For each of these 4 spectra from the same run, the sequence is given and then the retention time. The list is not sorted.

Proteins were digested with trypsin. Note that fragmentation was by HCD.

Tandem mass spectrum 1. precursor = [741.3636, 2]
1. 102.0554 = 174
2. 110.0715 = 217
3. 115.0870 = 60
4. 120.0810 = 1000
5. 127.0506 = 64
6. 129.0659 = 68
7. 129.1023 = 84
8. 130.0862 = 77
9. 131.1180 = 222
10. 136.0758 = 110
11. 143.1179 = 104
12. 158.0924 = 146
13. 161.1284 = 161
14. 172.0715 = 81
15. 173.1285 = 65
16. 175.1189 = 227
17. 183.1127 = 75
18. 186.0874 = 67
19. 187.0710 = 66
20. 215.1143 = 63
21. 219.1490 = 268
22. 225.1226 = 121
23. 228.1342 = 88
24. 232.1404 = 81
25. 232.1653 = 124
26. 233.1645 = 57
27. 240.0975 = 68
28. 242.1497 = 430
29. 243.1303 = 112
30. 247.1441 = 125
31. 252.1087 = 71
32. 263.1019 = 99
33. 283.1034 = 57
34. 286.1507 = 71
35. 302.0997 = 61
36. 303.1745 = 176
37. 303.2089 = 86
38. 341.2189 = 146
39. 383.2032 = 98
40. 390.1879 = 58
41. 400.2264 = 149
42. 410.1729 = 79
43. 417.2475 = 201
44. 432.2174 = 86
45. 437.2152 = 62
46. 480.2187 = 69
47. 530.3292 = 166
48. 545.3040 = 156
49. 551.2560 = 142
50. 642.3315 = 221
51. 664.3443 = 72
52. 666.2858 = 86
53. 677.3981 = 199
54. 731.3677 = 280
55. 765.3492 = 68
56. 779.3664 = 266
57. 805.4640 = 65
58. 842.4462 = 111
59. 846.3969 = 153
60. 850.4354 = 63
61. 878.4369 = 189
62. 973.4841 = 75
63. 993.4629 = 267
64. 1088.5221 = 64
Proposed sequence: VFFDMTVGGQPAGR [high, 99%]
Fragment assignments:
1. 102.0554 = 174 <?>
2. 110.0715 = 217 <?>
3. 115.0870 = 60 <?>
4. 120.0810 = 1000 <Imm-F>
5. 127.0506 = 64 <?>
6. 129.0659 = 68 <?>
7. 129.1023 = 84 <?>
8. 130.0862 = 77 <?>
9. 131.1180 = 222 <?>
10. 136.0758 = 110 <?>
11. 143.1179 = 104 <?>
12. 158.0924 = 146 <y1-NH3>
13. 161.1284 = 161 <?>
14. 172.0715 = 81 <?>
15. 173.1285 = 65 <?>
16. 175.1189 = 227 <y1>
17. 183.1127 = 75 <?>
18. 186.0874 = 67 <?>
19. 187.0710 = 66 <?>
20. 215.1143 = 63 <y2-NH3>
21. 219.1490 = 268 <a2>
22. 225.1226 = 121 <?>
23. 228.1342 = 88 <?>
24. 232.1404 = 81 <y2>
25. 232.1653 = 124 <?>
26. 233.1645 = 57 <?>
27. 240.0975 = 68 <?>
28. 242.1497 = 430 <?>
29. 243.1303 = 112 <?>
30. 247.1441 = 125 <b2>
31. 252.1087 = 71 <?>
32. 263.1019 = 99 <?>
33. 283.1034 = 57 <?>
34. 286.1507 = 71 <y3-NH3>
35. 302.0997 = 61 <?>
36. 303.1745 = 176 <y3>
37. 303.2089 = 86 <?>
38. 341.2189 = 146 <?>
39. 383.2032 = 98 <y4-NH3>
40. 390.1879 = 58 <?>
41. 400.2264 = 149 <y4>
42. 410.1729 = 79 <internal FFD>
43. 417.2475 = 201 <?>
44. 432.2174 = 86 <?>
45. 437.2152 = 62 <?>
46. 480.2187 = 69 <?>
47. 530.3292 = 166 <?>
48. 545.3040 = 156 <?>
49. 551.2560 = 142 <?>
50. 642.3315 = 221 <y7>
51. 664.3443 = 72 <?>
52. 666.2858 = 86 <?>
53. 677.3981 = 199 <?>
54. 731.3677 = 280 <?>
55. 765.3492 = 68 <?>
56. 779.3664 = 266 <?>
57. 805.4640 = 65 <?>
58. 842.4462 = 111 <y9>
59. 846.3969 = 153 <?>
60. 850.4354 = 63 <?>
61. 878.4369 = 189 <?>
62. 973.4841 = 75 <y10>
63. 993.4629 = 267 <?>
64. 1088.5221 = 64 <y11>
RT (min): 48.1

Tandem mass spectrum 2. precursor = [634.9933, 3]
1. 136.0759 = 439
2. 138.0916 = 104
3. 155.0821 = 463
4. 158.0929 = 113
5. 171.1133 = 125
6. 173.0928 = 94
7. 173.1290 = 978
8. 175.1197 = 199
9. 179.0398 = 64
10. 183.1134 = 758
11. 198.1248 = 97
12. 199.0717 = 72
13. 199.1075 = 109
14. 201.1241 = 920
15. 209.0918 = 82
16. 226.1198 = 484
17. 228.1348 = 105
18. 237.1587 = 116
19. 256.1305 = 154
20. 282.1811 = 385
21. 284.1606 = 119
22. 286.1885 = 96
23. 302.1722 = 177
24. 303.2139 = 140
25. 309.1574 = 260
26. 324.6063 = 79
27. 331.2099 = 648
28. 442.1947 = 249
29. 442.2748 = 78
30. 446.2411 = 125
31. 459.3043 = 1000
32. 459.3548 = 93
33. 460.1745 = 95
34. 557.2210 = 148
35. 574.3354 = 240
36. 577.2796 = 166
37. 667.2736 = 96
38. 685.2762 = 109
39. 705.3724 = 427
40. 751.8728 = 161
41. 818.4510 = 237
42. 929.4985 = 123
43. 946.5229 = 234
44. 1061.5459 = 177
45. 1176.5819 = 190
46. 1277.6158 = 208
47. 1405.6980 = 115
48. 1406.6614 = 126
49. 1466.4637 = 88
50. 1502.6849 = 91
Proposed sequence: VTVTPGATDDQIMDGVRK [high, 99%]
Fragment assignments:
1. 136.0759 = 439 <?>
2. 138.0916 = 104 <?>
3. 155.0821 = 463 <internal PG>
4. 158.0929 = 113 <?>
5. 171.1133 = 125 <internal TP-CO>
6. 173.0928 = 94 <internal AT>
7. 173.1290 = 978 <a2>
8. 175.1197 = 199 <?>
9. 179.0398 = 64 <?>
10. 183.1134 = 758 <b2-H2O>
11. 198.1248 = 97 <?>
12. 199.0717 = 72 <?>
13. 199.1075 = 109 <internal TP>
14. 201.1241 = 920 <b2>
15. 209.0918 = 82 <?>
16. 226.1198 = 484 <internal PGA>
17. 228.1348 = 105 <?>
18. 237.1587 = 116 <?>
19. 256.1305 = 154 <internal TPG>
20. 282.1811 = 385 <b3-H2O>
21. 284.1606 = 119 <internal TVT-H2O>
22. 286.1885 = 96 <y2-NH3>
23. 302.1722 = 177 <internal TVT>
24. 303.2139 = 140 <y2>
25. 309.1574 = 260 <?>
26. 324.6063 = 79 <?>
27. 331.2099 = 648 <?>
28. 442.1947 = 249 <internal PGATD>
29. 442.2748 = 78 <y4-NH3>
30. 446.2411 = 125 <?>
31. 459.3043 = 1000 <y4>
32. 459.3548 = 93 <?>
33. 460.1745 = 95 <?>
34. 557.2210 = 148 <internal PGATDD>
35. 574.3354 = 240 <y5>
36. 577.2796 = 166 <?>
37. 667.2736 = 96 <?>
38. 685.2762 = 109 <?>
39. 705.3724 = 427 <y6>
40. 751.8728 = 161 <y14++>
41. 818.4510 = 237 <y7>
42. 929.4985 = 123 <y8-NH3>
43. 946.5229 = 234 <y8>
44. 1061.5459 = 177 <y9>
45. 1176.5819 = 190 <y10>
46. 1277.6158 = 208 <y11>
47. 1405.6980 = 115 <y13>
48. 1406.6614 = 126 <?>
49. 1466.4637 = 88 <?>
50. 1502.6849 = 91 <?>
RT (min): 30.4

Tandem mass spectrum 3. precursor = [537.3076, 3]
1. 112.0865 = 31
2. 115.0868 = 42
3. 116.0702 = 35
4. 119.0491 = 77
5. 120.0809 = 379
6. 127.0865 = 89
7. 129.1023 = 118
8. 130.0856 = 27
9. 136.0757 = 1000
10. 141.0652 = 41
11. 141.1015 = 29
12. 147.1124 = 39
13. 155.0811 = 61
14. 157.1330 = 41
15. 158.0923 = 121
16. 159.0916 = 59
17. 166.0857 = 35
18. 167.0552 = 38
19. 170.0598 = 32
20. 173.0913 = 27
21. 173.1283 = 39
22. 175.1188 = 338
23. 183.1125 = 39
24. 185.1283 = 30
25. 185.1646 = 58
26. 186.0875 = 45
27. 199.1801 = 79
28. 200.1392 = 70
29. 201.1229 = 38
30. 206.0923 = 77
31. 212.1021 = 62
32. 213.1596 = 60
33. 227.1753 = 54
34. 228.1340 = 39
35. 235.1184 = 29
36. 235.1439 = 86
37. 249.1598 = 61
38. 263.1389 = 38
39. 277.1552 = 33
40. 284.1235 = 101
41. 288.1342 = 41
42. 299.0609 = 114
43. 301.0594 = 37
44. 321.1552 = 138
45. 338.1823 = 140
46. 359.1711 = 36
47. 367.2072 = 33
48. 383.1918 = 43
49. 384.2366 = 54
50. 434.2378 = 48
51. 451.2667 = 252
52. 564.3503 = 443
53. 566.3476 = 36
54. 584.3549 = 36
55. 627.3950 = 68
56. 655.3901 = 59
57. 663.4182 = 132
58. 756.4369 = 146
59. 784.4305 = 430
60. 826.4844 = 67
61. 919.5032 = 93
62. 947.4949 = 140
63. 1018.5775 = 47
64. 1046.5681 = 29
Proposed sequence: NLRLSAEYVLLYR [high, 99%]
Fragment assignments:
1. 112.0865 = 31 <Imm-R-NH3>
2. 115.0868 = 42 <?>
3. 116.0702 = 35 <?>
4. 119.0491 = 77 <?>
5. 120.0809 = 379 <?>
6. 127.0865 = 89 <?>
7. 129.1023 = 118 <?>
8. 130.0856 = 27 <?>
9. 136.0757 = 1000 <Imm-Y>
10. 141.0652 = 41 <?>
11. 141.1015 = 29 <?>
12. 147.1124 = 39 <?>
13. 155.0811 = 61 <?>
14. 157.1330 = 41 <?>
15. 158.0923 = 121 <y1-NH3>
16. 159.0916 = 59 <?>
17. 166.0857 = 35 <?>
18. 167.0552 = 38 <?>
19. 170.0598 = 32 <?>
20. 173.0913 = 27 <?>
21. 173.1283 = 39 <internal LS-CO>
22. 175.1188 = 338 <y1>
23. 183.1125 = 39 <internal LS-H2O>
24. 185.1283 = 30 <?>
25. 185.1646 = 58 <internal VL-CO>
26. 186.0875 = 45 <?>
27. 199.1801 = 79 <internal LL-CO>
28. 200.1392 = 70 <a2>
29. 201.1229 = 38 <internal LS>
30. 206.0923 = 77 <?>
31. 212.1021 = 62 <?>
32. 213.1596 = 60 <internal VL>
33. 227.1753 = 54 <internal LL>
34. 228.1340 = 39 <b2>
35. 235.1184 = 29 <?>
36. 235.1439 = 86 <internal YV-CO>
37. 249.1598 = 61 <internal LY-CO>
38. 263.1389 = 38 <internal YV>
39. 277.1552 = 33 <internal LY>
40. 284.1235 = 101 <?>
41. 288.1342 = 41 <?>
42. 299.0609 = 114 <?>
43. 301.0594 = 37 <?>
44. 321.1552 = 138 <y2-NH3>
45. 338.1823 = 140 <y2>
46. 359.1711 = 36 <?>
47. 367.2072 = 33 <b3-NH3>
48. 383.1918 = 43 <?>
49. 384.2366 = 54 <b3>
50. 434.2378 = 48 <y3-NH3>
51. 451.2667 = 252 <y3>
52. 564.3503 = 443 <y4>
53. 566.3476 = 36 <?>
54. 584.3549 = 36 <b5>
55. 627.3950 = 68 <a6>
56. 655.3901 = 59 <b6>
57. 663.4182 = 132 <y5>
58. 756.4369 = 146 <a7>
59. 784.4305 = 430 <b7>
60. 826.4844 = 67 <y6>
61. 919.5032 = 93 <a8>
62. 947.4949 = 140 <b8>
63. 1018.5775 = 47 <?>
64. 1046.5681 = 29 <b9>
RT (min): 58.0

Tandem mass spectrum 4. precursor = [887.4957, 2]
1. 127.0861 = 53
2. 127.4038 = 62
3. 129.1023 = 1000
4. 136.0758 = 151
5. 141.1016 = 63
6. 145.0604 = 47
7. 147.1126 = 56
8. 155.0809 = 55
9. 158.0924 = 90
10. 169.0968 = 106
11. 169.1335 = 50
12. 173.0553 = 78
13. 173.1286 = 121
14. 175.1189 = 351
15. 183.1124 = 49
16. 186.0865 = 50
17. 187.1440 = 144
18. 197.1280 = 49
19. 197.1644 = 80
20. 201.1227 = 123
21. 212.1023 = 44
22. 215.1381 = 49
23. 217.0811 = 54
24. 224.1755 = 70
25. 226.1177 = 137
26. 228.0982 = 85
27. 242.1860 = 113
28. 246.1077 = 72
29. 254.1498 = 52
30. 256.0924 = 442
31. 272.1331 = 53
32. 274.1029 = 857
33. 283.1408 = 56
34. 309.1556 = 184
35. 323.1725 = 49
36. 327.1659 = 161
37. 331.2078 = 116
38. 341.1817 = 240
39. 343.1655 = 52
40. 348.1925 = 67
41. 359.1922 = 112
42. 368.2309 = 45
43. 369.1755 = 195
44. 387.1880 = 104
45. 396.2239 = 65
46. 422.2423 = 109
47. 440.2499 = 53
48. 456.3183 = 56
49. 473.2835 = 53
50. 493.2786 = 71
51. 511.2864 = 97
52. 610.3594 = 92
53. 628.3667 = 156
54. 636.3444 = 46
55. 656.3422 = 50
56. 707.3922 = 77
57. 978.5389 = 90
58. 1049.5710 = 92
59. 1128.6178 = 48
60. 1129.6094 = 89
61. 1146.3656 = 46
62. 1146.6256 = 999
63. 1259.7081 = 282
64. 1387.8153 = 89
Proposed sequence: GDTIKLPAGTIAYLANR [high, 99%]
Fragment assignments:
1. 127.0861 = 53 <?>
2. 127.4038 = 62 <?>
3. 129.1023 = 1000 <?>
4. 136.0758 = 151 <Imm-Y>
5. 141.1016 = 63 <internal PA-CO>
6. 145.0604 = 47 <a2>
7. 147.1126 = 56 <?>
8. 155.0809 = 55 <?>
9. 158.0924 = 90 <y1-NH3>
10. 169.0968 = 106 <internal PA>
11. 169.1335 = 50 <?>
12. 173.0553 = 78 <b2>
13. 173.1286 = 121 <?>
14. 175.1189 = 351 <y1>
15. 183.1124 = 49 <?>
16. 186.0865 = 50 <internal AN>
17. 187.1440 = 144 <internal TI-CO>
18. 197.1280 = 49 <internal TI-H2O>
19. 197.1644 = 80 <?>
20. 201.1227 = 123 <?>
21. 212.1023 = 44 <?>
22. 215.1381 = 49 <internal TI>
23. 217.0811 = 54 <internal DT>
24. 224.1755 = 70 <?>
25. 226.1177 = 137 <internal PAG>
26. 228.0982 = 85 <?>
27. 242.1860 = 113 <internal IK>
28. 246.1077 = 72 <a3>
29. 254.1498 = 52 <?>
30. 256.0924 = 442 <b3-H2O>
31. 272.1331 = 53 <y2-NH3>
32. 274.1029 = 857 <b3>
33. 283.1408 = 56 <?>
34. 309.1556 = 184 <?>
35. 323.1725 = 49 <?>
36. 327.1659 = 161 <internal PAGT>
37. 331.2078 = 116 <?>
38. 341.1817 = 240 <?>
39. 343.1655 = 52 <?>
40. 348.1925 = 67 <internal IAY>
41. 359.1922 = 112 <a4>
42. 368.2309 = 45 <?>
43. 369.1755 = 195 <b4-H2O>
44. 387.1880 = 104 <b4>
45. 396.2239 = 65 <?>
46. 422.2423 = 109 <?>
47. 440.2499 = 53 <internal PAGTI>
48. 456.3183 = 56 <internal TIKL>
49. 473.2835 = 53 <y4>
50. 493.2786 = 71 <?>
51. 511.2864 = 97 <internal PAGTIA>
52. 610.3594 = 92 <b6-H2O>
53. 628.3667 = 156 <b6>
54. 636.3444 = 46 <y5>
55. 656.3422 = 50 <?>
56. 707.3922 = 77 <y6>
57. 978.5389 = 90 <y9>
58. 1049.5710 = 92 <y10>
59. 1128.6178 = 48 <y11-H2O>
60. 1129.6094 = 89 <y11-NH3>
61. 1146.3656 = 46 <?>
62. 1146.6256 = 999 <y11>
63. 1259.7081 = 282 <y12>
64. 1387.8153 = 89 <y13>
RT (min): 48.6